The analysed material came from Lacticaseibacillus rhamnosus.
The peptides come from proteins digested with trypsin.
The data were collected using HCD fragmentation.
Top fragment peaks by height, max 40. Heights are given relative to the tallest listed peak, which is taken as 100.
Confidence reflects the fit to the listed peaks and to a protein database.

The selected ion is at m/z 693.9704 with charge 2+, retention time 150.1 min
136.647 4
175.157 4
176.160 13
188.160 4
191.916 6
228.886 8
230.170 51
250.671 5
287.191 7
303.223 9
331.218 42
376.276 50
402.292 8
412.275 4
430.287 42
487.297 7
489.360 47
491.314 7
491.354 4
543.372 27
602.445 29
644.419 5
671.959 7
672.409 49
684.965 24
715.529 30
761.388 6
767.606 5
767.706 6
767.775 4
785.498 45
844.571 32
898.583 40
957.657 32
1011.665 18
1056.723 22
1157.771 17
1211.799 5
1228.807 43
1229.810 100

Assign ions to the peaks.
376.276 y1 +K[TMT6plex], 489.360 y2 +L, 602.445 y3 +I, 715.529 y4 +L, 844.571 y5 +E, 957.657 y6 +L, 1056.723 y7 +V, 331.218 b1 +[TMT6plex]-T, 430.287 b2 +V, 543.372 b3 +L, 672.409 b4 +E, 785.498 b5 +L, 898.583 b6 +I, 1011.665 b7 +L, 412.275 b2-18, 303.223 a1, 402.292 a2, 644.419 a4, 684.965 prec-18(2+), 230.170 whole tag

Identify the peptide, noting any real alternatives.
[TMT6plex]-TVLELILK[TMT6plex]
Confidence: high, 99%

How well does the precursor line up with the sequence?
The calculated m/z equals 693.9704; accordingly, the error equals -0.1 ppm.

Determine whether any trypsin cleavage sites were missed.
There are none.

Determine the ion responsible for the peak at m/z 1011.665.
It is b7 at m/z 1011.665: the first 7 residues (TVLELIL), charge 1+.